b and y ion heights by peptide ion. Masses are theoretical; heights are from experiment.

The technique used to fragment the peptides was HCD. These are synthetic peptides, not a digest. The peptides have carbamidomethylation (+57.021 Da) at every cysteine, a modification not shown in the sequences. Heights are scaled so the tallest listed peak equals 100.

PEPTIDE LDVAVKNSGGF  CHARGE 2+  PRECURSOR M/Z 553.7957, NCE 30
166.086 (58) <y1>, 223.108 (24) <y2>, 229.118 (98) <b2>
280.129 (4) <y3>, 328.187 (48) <b3>, 354.687 (2) <y7++>
367.161 (2) <y4>, 399.224 (30) <b4>, 439.740 (7) <y9++>
481.204 (12) <y5>, 498.292 (9) <b5>, 609.299 (82) <y6>
708.367 (83) <y7>, 740.430 (2) <b7>, 779.405 (100) <y8>
827.462 (3) <b8>, 878.473 (42) <y9>, 884.484 (4) <b9>
941.505 (5) <b10>, 993.500 (25) <y10>

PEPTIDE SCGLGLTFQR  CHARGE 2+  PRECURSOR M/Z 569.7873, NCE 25
175.119 (4) <y1>, 248.070 (48) <b2>, 303.178 (6) <y2>
305.091 (40) <b3>, 418.175 (19) <b4>, 450.246 (13) <y3>
475.197 (4) <b5>, 526.271 (14) <y9++>, 551.294 (39) <y4>
588.281 (7) <b6>, 664.378 (16) <y5>, 689.329 (1) <b7>
721.399 (100) <y6>, 834.483 (17) <y7>, 891.505 (99) <y8>

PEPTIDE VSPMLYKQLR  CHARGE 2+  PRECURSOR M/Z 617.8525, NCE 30
175.119 (4) <y1>, 187.108 (5) <b2>, 410.756 (3) <y6++>
415.201 (2) <b4>, 416.262 (4) <y3>, 476.276 (6) <y7++>
524.802 (100) <y8++>, 544.357 (7) <y4>, 568.318 (25) <y9++>
707.420 (17) <y5>, 820.504 (18) <y6>, 951.544 (7) <y7>
1048.597 (14) <y8>

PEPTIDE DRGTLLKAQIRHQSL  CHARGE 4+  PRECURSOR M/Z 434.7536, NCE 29
110.071 (9) <H immonium>, 132.102 (44) <y1>, 219.134 (30) <y2>
272.135 (2) <b2>, 347.193 (5) <y3>, 398.575 (7) <y10+++>
418.254 (7) <b11+++>, 428.256 (9) <b8++>, 430.204 (35) <b4>
463.941 (100) <b12+++>, 469.953 (28) <y12+++>, 476.770 (28) <y8++>
492.285 (7) <b9++>, 506.627 (77) <b13+++>, 535.638 (88) <b14+++>
540.817 (65) <y9++>, 543.289 (74) <b5>, 597.359 (28) <y10++>
626.878 (16) <b11++>, 640.353 (5) <y5>, 656.373 (35) <b6>
695.407 (16) <b12++>, 753.437 (5) <y6>, 952.532 (5) <y8>